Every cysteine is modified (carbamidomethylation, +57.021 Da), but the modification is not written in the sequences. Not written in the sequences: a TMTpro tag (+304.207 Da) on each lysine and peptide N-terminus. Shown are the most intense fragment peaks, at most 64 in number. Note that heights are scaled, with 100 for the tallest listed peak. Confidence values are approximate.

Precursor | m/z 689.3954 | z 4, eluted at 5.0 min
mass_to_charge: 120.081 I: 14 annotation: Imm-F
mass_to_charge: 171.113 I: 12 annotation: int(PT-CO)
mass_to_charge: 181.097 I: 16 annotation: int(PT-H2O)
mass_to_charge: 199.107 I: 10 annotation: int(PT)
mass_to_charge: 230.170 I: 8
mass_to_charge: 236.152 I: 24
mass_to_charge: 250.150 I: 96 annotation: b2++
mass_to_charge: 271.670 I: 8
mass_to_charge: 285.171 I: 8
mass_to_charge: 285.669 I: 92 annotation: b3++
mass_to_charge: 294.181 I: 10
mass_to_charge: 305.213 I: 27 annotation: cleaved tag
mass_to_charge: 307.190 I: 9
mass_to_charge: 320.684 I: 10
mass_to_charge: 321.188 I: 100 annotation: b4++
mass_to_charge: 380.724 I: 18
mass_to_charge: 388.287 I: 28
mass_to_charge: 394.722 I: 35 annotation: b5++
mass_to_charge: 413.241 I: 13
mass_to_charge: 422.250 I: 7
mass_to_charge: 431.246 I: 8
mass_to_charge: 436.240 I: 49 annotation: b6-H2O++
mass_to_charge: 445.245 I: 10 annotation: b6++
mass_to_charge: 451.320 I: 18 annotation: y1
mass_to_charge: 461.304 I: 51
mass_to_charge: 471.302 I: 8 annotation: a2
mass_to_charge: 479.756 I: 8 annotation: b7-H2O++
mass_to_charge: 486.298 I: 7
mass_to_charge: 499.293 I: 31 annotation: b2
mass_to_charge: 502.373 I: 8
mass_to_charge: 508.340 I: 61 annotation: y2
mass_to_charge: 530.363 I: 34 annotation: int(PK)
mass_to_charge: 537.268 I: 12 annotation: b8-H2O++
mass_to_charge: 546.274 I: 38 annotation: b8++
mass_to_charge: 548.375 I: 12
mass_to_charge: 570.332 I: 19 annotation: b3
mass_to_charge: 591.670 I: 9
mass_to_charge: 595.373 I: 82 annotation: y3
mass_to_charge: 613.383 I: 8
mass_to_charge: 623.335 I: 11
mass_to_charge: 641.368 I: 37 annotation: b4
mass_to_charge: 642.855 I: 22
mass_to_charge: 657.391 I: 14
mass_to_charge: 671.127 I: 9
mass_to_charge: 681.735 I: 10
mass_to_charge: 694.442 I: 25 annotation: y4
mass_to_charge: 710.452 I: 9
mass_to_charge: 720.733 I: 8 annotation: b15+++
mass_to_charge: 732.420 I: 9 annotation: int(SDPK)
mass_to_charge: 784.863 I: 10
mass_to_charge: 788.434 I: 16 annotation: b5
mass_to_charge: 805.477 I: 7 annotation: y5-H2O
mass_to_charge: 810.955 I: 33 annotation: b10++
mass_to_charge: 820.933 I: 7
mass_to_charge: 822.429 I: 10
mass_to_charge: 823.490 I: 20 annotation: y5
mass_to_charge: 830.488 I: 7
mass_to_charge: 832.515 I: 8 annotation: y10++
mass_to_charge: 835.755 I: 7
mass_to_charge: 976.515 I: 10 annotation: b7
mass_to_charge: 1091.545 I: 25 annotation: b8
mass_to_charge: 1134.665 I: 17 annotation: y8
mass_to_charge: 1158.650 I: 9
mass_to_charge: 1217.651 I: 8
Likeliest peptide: GHAAFTSDPKPTIEVSGK, almost certain
Molecular formula: C105[13C]21H203N25[15N]6O36
Cleavages seen: 13 of 17
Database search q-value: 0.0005
From protein: Glutathione reductase, mitochondrial (GSR, P00390)
Stretches of unproven order: G1-H2, P9-K10, P11-I13

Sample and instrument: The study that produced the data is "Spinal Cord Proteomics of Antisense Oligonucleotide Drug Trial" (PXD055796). Origin (species): Homo sapiens. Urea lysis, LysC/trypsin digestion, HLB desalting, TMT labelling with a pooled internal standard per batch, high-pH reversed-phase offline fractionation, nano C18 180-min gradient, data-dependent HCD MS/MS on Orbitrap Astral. Conditions of this sample: run type: fraction series; material: spinal cord tissue; extract: high-pH reversed-phase peptide fraction; fraction: 06. Proteins were subjected to digestion with trypsin. The measurements used Orbitrap Astral as the mass spectrometer and HCD for fragmentation.